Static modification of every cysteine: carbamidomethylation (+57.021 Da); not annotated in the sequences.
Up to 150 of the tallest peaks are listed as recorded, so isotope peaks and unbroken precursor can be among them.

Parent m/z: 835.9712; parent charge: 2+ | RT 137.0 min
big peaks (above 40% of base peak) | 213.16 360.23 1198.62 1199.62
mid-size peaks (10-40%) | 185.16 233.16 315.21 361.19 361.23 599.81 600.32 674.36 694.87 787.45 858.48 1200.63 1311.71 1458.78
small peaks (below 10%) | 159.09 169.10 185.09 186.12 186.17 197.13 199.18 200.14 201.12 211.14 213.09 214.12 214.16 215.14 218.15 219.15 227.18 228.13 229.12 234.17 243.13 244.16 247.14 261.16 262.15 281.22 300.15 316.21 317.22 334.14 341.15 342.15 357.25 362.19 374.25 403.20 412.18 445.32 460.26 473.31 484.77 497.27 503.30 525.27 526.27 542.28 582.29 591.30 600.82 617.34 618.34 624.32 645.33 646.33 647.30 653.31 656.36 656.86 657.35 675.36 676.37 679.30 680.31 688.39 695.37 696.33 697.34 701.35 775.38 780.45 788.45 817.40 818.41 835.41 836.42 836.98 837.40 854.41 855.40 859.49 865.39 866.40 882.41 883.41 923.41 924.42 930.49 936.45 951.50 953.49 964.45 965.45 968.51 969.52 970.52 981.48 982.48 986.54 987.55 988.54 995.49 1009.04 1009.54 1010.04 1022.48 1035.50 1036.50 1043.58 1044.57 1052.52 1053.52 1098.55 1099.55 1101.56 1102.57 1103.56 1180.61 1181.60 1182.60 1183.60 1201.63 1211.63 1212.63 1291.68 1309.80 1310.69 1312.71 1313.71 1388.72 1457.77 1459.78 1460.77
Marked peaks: 218.15 y2 +AK, 317.22 y3 +V, 503.30 y4 +W, 617.34 y5 +N, 674.36 y6 +G, 787.45 y7 +L, 858.48 y8 +A, 986.54 y9 +Q, 1101.56 y10 +D, 1198.62 y11 +P, 599.81 y11++, 1311.71 y12 +L, 656.36 y12++, 1458.78 y13 +F, 213.16 b2 +IV, 360.23 b3 +F, 473.31 b4 +L, 200.14 y2-H2O, 201.12 y2-NH3, 969.52 y9-NH3, 542.28 y10-H2O++, 1180.61 y11-H2O, 1181.60 y11-NH3, 591.30 y11-NH3++, 185.16 a2, 445.32 a4, 185.09 PD-CO internal, 211.14 LP internal, 213.09 PD internal, 219.15 VF-CO internal, 233.16 FL-CO internal, 247.14 VF internal, 261.16 FL internal, 341.15 PDQ internal, 412.18 PDQA internal, 525.27 PDQAL internal, 582.29 PDQALG internal, 159.09 imm. W, 186.17 a2 isotope, 214.16 b2 isotope, 234.17 FL-CO internal isotope, 342.15 PDQ internal isotope, 361.23 b3 isotope, 526.27 PDQAL internal isotope, 600.32 y11++ isotope, 600.82 y11++ 2nd isotope, 656.86 y12++ isotope, 675.36 y6 isotope, 676.37 y6 2nd isotope, 788.45 y7 isotope, 859.49 y8 isotope, 970.52 y9-NH3 isotope, 987.55 y9 isotope, 1102.57 y10 isotope, 1103.56 y10 2nd isotope, 1182.60 y11-NH3 isotope, 1183.60 y11-NH3 2nd isotope, 1199.62 y11 isotope, 1200.63 y11 2nd isotope, 1201.63 y11 3rd isotope, 1312.71 y12 isotope, 1313.71 y12 2nd isotope, 1459.78 y13 isotope, 1460.77 y13 2nd isotope
Rank 1: IVFLPDQALGNWVAK (0.90)
Chemical formula: C80H123N19O20; Mass error: +5.2 ppm; Bond coverage: 12 of 14; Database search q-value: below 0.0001; Protein: Quinolinate synthase (nadA, O67730); Residues: 158-172; Species: Aquifex aeolicus; Neutral mass: 1669.928 Da; Order not fixed by the main ion series: I1-V2, A14-K15
Likely interfering peptide: NVFVIGDSAFTYLPK [z=2] - 214.12 b2, 244.16 y2, 357.25 y3, 361.19 b3, 460.26 b4, 1098.55 y10, 1211.63 y11, 1310.69 y12, 1457.77 y13

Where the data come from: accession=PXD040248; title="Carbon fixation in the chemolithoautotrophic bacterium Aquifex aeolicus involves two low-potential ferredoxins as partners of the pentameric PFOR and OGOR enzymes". The sample derives from Aquifex aeolicus. Conditions of this sample: strain: VF5; material: cells; medium: SME mineral medium with thiosulfate under H2/CO2; time: late exponential phase; extract: total protein extract (5% SDS), S-Trap digestion. The protease here was trypsin. Instrument: Q Exactive (fragmentation by HCD).